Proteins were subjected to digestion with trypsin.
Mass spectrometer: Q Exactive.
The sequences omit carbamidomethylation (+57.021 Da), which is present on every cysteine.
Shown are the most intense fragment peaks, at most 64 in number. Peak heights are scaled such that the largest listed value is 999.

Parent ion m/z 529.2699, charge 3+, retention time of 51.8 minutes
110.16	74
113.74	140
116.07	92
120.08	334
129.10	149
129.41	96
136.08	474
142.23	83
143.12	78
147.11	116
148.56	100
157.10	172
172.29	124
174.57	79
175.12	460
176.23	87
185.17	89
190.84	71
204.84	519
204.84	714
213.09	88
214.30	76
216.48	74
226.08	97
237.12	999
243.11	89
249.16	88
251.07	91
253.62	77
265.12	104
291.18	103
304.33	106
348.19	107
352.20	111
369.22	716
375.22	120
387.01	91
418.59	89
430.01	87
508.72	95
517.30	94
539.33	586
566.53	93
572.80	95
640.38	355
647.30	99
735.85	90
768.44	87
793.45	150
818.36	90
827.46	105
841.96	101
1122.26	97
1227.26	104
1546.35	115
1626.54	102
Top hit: MRDLMGNQTGLPPR, probability 90%
Chemical formula: C65H112N22O20S2 | Mass error: +0.9 ppm | Precursor neutral mass: 1584.788 Da | Order taken from the database: M1-M5, G6-N7, G10-L11
Assigned peaks: 175.12 -> y(1) | 352.20 -> y(3)-NH3 | 369.22 -> y(3) | 539.33 -> y(5) | 640.38 -> y(6) | 647.30 -> b(5) | 768.44 -> y(7) | 818.36 -> b(7)